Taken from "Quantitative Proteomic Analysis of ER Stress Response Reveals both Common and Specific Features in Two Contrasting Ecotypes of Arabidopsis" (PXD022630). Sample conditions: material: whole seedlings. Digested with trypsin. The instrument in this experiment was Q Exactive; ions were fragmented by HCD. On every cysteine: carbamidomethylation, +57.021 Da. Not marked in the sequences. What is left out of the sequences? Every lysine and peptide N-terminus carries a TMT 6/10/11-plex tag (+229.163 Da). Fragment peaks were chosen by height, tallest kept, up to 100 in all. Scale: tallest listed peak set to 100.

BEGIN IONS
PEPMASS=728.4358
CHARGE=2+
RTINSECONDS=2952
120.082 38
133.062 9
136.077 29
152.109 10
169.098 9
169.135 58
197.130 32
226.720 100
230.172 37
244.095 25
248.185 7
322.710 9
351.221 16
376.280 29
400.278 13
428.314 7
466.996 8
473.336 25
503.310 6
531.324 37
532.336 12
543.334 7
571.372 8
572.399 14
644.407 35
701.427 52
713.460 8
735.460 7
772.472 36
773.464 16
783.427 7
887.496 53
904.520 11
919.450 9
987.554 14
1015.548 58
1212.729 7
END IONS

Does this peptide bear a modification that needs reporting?
No, there is none to report.

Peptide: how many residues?
12 amino acid residues.

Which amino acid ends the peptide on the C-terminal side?
Leucine or isoleucine, symbol L/I.

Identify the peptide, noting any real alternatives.
  GIMLGADQPVIL [0.99]

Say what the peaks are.
m/z 1015.548: b8
m/z 887.496: b7
m/z 701.427: b5
m/z 531.324: b3
m/z 230.172: intact tag
m/z 772.472: b6
m/z 644.407: b4
m/z 244.095: int GAD
m/z 773.464: b6 isotope
m/z 987.554: a8
m/z 400.278: b2
m/z 532.336: b3 isotope

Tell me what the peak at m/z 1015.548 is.
m/z 1015.548, ion b8, the first 8 residues (GIMLGADQ), charge 1+.

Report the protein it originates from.
Malate dehydrogenase 1, cytoplasmic (MDH1, P93819), residues 28 to 39; number of other genes with the same peptide: 6.

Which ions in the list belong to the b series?
b2, b3, b4, b5, b6, b7 and b8.